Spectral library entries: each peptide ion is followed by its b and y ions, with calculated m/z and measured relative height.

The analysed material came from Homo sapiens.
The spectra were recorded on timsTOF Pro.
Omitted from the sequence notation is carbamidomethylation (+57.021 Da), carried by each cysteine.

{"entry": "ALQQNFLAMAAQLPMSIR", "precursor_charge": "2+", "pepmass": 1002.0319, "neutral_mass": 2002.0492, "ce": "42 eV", "peaks": [[313.187,55,"b3"],[375.235,55,"y3"],[441.246,66,"b4"],[506.276,57,"y4"],[555.289,50,"b5"],[603.328,100,"y5"],[702.357,98,"b6"],[716.412,76,"y6"],[815.441,97,"b7"],[844.471,65,"y7"],[886.478,48,"b8"],[915.508,92,"y8"],[986.545,59,"y9"],[1017.519,57,"b9"],[1088.556,38,"b10"],[1117.586,58,"y10"],[1159.593,48,"b11"],[1188.623,26,"y11"],[1287.651,21,"b12"],[1301.707,42,"y12"],[1400.735,15,"b13"]]}

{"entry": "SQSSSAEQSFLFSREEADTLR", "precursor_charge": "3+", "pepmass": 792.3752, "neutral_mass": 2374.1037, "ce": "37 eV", "peaks": [[216.098,86,"b2"],[389.251,61,"y3"],[477.194,27,"b5"],[548.231,100,"b6"],[612.304,87,"y10 2+"],[668.846,60,"y11 2+"],[704.357,55,"y6"],[785.897,97,"y13 2+"],[849.926,18,"y14 2+"],[914.447,75,"y15 2+"],[949.966,11,"y16 2+"],[993.482,89,"y17 2+"],[1036.998,95,"y18 2+"],[1080.514,65,"y19 2+"]]}

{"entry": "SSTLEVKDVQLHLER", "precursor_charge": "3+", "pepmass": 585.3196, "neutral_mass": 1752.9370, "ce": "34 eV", "peaks": [[398.227,62,"y6 2+"],[417.246,63,"y3"],[554.305,31,"y4"],[569.322,100,"y9 2+"],[618.857,36,"y10 2+"],[667.389,24,"y5"],[669.357,12,"b12 2+"],[683.378,51,"y11 2+"],[739.920,32,"y12 2+"],[795.447,58,"y6"],[894.516,32,"y7"],[959.504,28,"b9"],[1009.543,37,"y8"]]}

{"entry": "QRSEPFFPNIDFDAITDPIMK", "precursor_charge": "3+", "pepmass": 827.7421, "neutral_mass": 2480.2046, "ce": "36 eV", "peaks": [[488.290,57,"y4"],[501.242,56,"b4"],[598.294,83,"b5"],[704.365,79,"y6"],[745.363,89,"b6"],[797.370,79,"b13 2+"],[868.932,91,"y15 2+"],[888.486,34,"y8"],[1378.692,100,"y12"]]}

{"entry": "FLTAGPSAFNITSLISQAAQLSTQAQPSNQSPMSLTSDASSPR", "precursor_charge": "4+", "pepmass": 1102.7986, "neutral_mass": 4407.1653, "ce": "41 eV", "peaks": [[272.172,33,"y2"],[359.204,65,"y3"],[433.245,41,"b4"],[490.266,60,"b5"],[517.273,51,"y5"],[624.798,56,"y12 2+"],[632.300,48,"y6"],[668.314,59,"y13 2+"],[719.332,25,"y7"],[732.343,34,"y14 2+"],[745.388,33,"b8"],[820.380,17,"y8"],[881.407,100,"y17 2+"],[933.464,5,"y9"],[1006.499,32,"b10"],[1020.496,33,"y10"],[1095.508,28,"y21 2+"],[1119.583,12,"b11"],[1139.024,48,"y22 2+"],[1195.566,67,"y23 2+"],[1248.589,14,"y12"],[1295.114,27,"y25 2+"],[1330.633,37,"y26 2+"],[1335.621,39,"y13"],[1494.720,40,"y29 2+"]]}

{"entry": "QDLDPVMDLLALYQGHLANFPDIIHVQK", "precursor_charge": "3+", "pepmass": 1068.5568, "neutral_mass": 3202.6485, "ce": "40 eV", "peaks": [[244.093,41,"b2"],[357.177,59,"b3"],[472.204,88,"b4"],[668.325,49,"b6"],[766.423,100,"y13 2+"],[794.933,49,"y14 2+"],[949.547,57,"y8"],[1027.476,47,"b9"],[1032.555,52,"y18 2+"],[1089.097,59,"y19 2+"],[1128.062,69,"b20 2+"],[1203.152,85,"y21 2+"],[1210.658,38,"y10"],[1211.598,31,"b11"],[1366.733,73,"y24 2+"],[1487.745,7,"b13"]]}

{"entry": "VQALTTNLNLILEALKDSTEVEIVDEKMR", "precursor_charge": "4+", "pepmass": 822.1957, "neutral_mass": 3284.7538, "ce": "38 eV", "peaks": [[228.134,58,"b2"],[299.171,44,"b3"],[412.255,61,"b4"],[434.254,36,"y3"],[510.263,63,"y8 2+"],[513.303,58,"b5"],[559.797,74,"y9 2+"],[563.297,64,"y4"],[614.351,36,"b6"],[624.319,55,"y10 2+"],[678.324,100,"y5"],[775.872,38,"y13 2+"],[777.392,38,"y6"],[839.919,23,"y14 2+"],[890.476,61,"y7"],[931.980,41,"y16 2+"],[955.521,19,"b9"],[996.501,76,"y17 2+"],[1019.519,17,"y8"],[1053.043,49,"y18 2+"],[1068.605,35,"b10"],[1109.585,69,"y19 2+"],[1166.127,35,"y20 2+"],[1223.149,35,"y21 2+"],[1279.691,25,"y22 2+"],[1336.712,25,"y23 2+"],[1550.737,54,"y13"]]}

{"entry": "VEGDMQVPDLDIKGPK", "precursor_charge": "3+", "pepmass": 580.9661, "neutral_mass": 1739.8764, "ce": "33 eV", "peaks": [[401.167,29,"b4"],[429.282,100,"y4"],[443.256,76,"y8 2+"],[491.782,74,"y9 2+"],[542.366,7,"y5"],[605.346,7,"y11 2+"],[657.393,42,"y6"],[660.266,53,"b6"],[759.334,7,"b7"],[770.477,43,"y7"],[821.411,74,"y15 2+"],[885.504,38,"y8"],[982.557,45,"y9"],[1081.625,64,"y10"]]}